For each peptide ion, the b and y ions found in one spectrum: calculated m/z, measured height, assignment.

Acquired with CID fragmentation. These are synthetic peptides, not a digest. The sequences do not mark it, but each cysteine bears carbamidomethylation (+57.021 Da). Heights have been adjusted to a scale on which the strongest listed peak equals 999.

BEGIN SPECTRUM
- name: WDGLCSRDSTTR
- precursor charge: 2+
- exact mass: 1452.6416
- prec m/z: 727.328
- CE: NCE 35
# m/z|Abundance|Annotation
276.167|5|y2
302.114|3|b2
359.135|9|b3
368.191|3|y6++
377.214|3|y3
411.707|5|y7++
438.195|1|b7++
464.246|144|y4
472.219|6|b4
491.722|8|y8++
539.225|3|b9++
548.264|3|y9++
576.775|999|y10++
579.273|22|y5
632.250|3|b5
634.288|10|y11++
640.272|3|b11++
719.282|24|b6
822.406|4|y7
875.383|15|b7
982.437|2|y8
990.410|126|b8
1077.442|3|b9
1095.521|1|y9
1152.543|1|y10
1178.490|5|b10
1267.570|1|y11
1279.537|11|b11
END SPECTRUM

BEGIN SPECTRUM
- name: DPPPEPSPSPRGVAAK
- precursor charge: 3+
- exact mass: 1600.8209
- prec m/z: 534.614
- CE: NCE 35
# m/z|Abundance|Annotation
213.087|47|b2
218.150|1|y2
289.187|1|y3
301.193|1|y6++
310.140|47|b3
349.719|2|y7++
388.255|1|y4
393.235|1|y8++
407.193|1|b4
441.761|29|y9++
445.277|2|y5
485.277|5|y10++
579.283|1|b11++
598.325|8|y12++
607.794|1|b12++
633.288|1|b6
646.852|334|y13++
692.846|4|b14++
695.378|999|y14++
698.431|3|y7
720.320|1|b7
728.365|14|b15++
785.463|1|y8
882.516|5|y9
904.405|1|b9
969.548|1|y10
1066.600|3|y11
END SPECTRUM

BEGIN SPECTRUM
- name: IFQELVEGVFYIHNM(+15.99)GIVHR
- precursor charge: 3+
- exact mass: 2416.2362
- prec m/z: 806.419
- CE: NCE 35
# m/z|Abundance|Annotation
261.160|28|b2
291.180|2|y5++
312.178|3|y2
389.218|68|b3
411.246|43|y3
421.719|13|y7++
490.248|87|y8++
518.261|77|b4
524.330|102|y4
546.790|66|y9++
581.352|32|y5
628.322|120|y10++
631.345|132|b5
701.856|158|y11++
728.387|98|y6
730.413|216|b6
751.390|89|y12++
779.901|562|y13++
788.414|655|b13++
842.430|999|y7
844.422|510|y14++
845.435|118|b14++
859.456|79|b7
893.956|662|y15++
916.477|36|b8
918.953|9|b15++
947.464|52|b16++
950.499|137|y16++
979.489|37|y8
1004.006|13|b17++
1015.020|495|y17++
1053.540|38|b18++
1079.049|436|y18++
1092.573|24|y9
1152.583|41|y19++
1162.614|22|b10
1255.636|54|y10
1325.678|21|b11
1402.705|11|y11
1438.762|113|b12
1575.821|3|b13
END SPECTRUM